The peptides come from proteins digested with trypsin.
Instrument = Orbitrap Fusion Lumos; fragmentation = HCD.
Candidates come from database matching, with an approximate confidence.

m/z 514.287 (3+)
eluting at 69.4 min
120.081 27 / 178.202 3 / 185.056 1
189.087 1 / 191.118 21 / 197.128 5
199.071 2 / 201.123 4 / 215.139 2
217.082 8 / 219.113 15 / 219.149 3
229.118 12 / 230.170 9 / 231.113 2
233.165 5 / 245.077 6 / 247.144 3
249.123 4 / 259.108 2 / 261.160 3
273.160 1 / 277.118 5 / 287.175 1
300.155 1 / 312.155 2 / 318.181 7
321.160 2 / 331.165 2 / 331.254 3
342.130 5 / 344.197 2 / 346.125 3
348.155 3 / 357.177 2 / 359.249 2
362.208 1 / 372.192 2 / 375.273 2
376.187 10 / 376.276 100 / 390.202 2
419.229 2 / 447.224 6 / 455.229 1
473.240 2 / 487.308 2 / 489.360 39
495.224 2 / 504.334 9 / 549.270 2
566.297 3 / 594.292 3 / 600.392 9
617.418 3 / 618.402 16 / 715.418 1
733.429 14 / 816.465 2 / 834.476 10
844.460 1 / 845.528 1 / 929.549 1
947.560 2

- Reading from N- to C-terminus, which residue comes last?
  K = lysine.

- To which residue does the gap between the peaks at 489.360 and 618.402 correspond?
  Measured gap 129.042 versus residue mass 129.043: a match to glutamate (E).

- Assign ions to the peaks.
  y1 +K(tmt) 376.276; y2 +I 489.360; y3 +E 618.402; y4 +D 733.429; y5 +T 834.476; y6 +L 947.560; b2 +AF 219.113; b3 +V 318.181; b4 +E 447.224; b5 +F 594.292; y1-NH3 359.249; y3-H2O 600.392; y4-H2O 715.418; y5-H2O 816.465; y6-H2O 929.549; a2 191.118; a4 419.229; a5 566.297; internal-TD-CO 189.087; internal-LT-H2O 197.128; internal-TD-H2O 199.071; internal-VE-CO 201.123; internal-LT 215.139; internal-TD 217.082; internal-FV-CO 219.149; internal-VE 229.118; internal-FL-CO 233.165; internal-DE 245.077; internal-FV 247.144; internal-EF-CO 249.123; internal-EF-H2O 259.108; internal-FL 261.160; internal-EF 277.118; internal-FLT-H2O 344.197; internal-TDE 346.125; internal-FLT 362.208; internal-EFL-H2O 372.192; internal-FVE 376.187; internal-EFL 390.202; imm(F) 120.081; whole tag 230.170

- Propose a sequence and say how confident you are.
  1. AFVEFLTDEIK(tmt) [0.99]

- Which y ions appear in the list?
  y1, y2, y3, y4, y5 and y6.